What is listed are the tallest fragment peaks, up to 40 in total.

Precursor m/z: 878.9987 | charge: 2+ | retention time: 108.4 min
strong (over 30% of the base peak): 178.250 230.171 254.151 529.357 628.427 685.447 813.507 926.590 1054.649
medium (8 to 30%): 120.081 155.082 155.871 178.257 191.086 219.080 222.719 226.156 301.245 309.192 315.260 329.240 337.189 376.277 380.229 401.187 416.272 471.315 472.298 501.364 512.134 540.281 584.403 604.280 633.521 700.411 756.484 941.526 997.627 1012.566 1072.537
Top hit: [TMT6plex]-VSIVGAGIAGVPGVM[Oxidation]AN
Probability correct: 60%
Close rivals: [TMT6plex]-VSIVGAGIAGVP[Oxidation]GVMAN (prob. 40%)
The site of the modification is ambiguous.
Source protein: Aspartokinase (Dhaf_3659, B8FQY9)
Measured neutral mass: 1755.983 Da
Ions assigned for the first candidate: tag ion (230.171) | b7+ (813.507) | b10+ (1054.649) | b3+ (529.357) | b5+ (685.447) | int GVP (254.151) | b8+ (926.590) | b4+ (628.427) | int PGVM[Oxidation] (401.187) | int PG (155.082) | b6+ (756.484) | y6-CH4SO+ (540.281) | b2+ (416.272) | a3+ (501.364) | b1+ (329.240) | b9+ (997.627) | y6+ (604.280) | int M[Oxidation]A (219.080) | int M[Oxidation]A-CO (191.086) | a1+ (301.245)

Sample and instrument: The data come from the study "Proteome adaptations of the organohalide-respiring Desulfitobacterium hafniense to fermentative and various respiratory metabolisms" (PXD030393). The material is from Desulfitobacterium hafniense DCB-2. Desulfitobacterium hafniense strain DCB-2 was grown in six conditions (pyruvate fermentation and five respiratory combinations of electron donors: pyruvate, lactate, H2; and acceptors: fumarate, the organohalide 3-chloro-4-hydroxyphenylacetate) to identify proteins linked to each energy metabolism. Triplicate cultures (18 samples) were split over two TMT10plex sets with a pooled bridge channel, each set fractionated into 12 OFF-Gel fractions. The sample: strain: DCB-2; material: cells; extract: OFF-Gel peptide fraction; fraction: 02. Proteins were proteolysed with trypsin. Acquisition details: instrument Orbitrap Fusion Lumos, fragmentation HCD.